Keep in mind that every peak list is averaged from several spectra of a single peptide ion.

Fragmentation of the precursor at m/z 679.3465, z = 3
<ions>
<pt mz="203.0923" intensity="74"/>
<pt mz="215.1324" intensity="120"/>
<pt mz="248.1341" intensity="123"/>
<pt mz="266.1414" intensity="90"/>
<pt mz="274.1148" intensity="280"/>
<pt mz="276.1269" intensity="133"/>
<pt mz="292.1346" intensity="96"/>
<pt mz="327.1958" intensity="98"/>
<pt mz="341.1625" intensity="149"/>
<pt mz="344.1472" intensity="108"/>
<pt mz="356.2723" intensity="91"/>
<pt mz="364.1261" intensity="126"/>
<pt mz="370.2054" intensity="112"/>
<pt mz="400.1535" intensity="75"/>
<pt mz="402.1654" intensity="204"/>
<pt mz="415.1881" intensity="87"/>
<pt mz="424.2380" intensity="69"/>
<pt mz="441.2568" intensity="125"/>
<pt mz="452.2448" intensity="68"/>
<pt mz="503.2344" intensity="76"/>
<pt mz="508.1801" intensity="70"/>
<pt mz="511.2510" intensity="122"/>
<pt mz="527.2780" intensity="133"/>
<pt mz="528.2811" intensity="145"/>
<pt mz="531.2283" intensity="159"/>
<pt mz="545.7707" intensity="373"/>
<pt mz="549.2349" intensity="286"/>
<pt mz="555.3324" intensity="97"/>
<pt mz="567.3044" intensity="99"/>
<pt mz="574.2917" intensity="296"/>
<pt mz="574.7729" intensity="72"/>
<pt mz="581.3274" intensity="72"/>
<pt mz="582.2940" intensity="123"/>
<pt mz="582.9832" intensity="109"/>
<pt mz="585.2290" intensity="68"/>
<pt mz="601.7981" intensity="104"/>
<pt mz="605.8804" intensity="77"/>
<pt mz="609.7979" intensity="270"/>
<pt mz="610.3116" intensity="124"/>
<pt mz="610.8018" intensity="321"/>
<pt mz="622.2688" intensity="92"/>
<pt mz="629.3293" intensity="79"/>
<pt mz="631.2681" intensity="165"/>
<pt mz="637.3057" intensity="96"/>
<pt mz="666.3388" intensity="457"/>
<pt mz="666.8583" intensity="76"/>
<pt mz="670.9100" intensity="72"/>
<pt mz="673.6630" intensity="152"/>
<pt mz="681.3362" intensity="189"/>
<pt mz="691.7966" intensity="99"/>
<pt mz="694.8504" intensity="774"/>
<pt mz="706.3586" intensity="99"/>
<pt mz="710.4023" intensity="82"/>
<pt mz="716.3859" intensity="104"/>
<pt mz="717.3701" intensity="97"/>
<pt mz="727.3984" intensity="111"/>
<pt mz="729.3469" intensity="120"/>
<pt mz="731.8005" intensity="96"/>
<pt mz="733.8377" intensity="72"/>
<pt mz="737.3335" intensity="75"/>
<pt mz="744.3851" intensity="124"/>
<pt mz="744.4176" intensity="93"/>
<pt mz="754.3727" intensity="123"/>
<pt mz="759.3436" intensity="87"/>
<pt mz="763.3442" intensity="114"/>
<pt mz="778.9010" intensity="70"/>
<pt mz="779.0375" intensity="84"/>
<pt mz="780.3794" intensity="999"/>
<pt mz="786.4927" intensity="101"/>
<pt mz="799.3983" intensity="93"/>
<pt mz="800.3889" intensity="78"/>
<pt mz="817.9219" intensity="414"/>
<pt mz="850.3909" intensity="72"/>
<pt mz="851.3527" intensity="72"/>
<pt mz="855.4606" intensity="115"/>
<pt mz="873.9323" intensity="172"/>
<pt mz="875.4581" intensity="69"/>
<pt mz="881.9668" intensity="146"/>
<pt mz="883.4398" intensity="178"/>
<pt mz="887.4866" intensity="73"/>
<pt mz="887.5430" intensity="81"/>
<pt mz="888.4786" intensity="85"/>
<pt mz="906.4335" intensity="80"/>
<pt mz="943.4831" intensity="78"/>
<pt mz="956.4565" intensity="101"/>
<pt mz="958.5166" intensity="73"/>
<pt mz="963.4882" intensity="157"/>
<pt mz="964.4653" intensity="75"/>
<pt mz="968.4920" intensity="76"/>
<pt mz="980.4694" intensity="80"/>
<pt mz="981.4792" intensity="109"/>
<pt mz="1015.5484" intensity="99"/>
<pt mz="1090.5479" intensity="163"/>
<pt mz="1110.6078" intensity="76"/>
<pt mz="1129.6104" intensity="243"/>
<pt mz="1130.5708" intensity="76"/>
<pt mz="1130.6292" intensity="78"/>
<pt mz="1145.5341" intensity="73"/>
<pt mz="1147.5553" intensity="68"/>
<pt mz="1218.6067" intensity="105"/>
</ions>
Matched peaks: y7 780.3794; y11 1090.5479; y11²⁺ 545.7707; y12 +G 1147.5553; y12²⁺ 574.2917; y13 +A 1218.6067; y13²⁺ 609.7979; y14²⁺ +L 666.3388; y15²⁺ +G 694.8504; y16²⁺ +V 744.3851; y17²⁺ +F 817.9219; y18²⁺ +Q 881.9668; b2 +SW 274.1148; b3 +Q 402.1654; b4 +F 549.2349; y7-NH3 763.3442; b4-H2O 531.2283; b5-NH3 631.2681; b7-H2O 800.3889; parent-NH3³⁺ 673.6630; internal-QF-CO 248.1341; internal-QF 276.1269; internal-PHG 292.1346
Assignment: SWQFVGLAGPGGVPHGGAWR - 90%
Formula: C95H134N28O23 | Intensity explained: 43% | Backbone bonds with an ion: 9 of 19 | Residues the ladder does not order: S1-W2, P10-V13, P14-R20

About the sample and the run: The biological source of the sample is Zea mays. The peptide ions were fragmented by CID.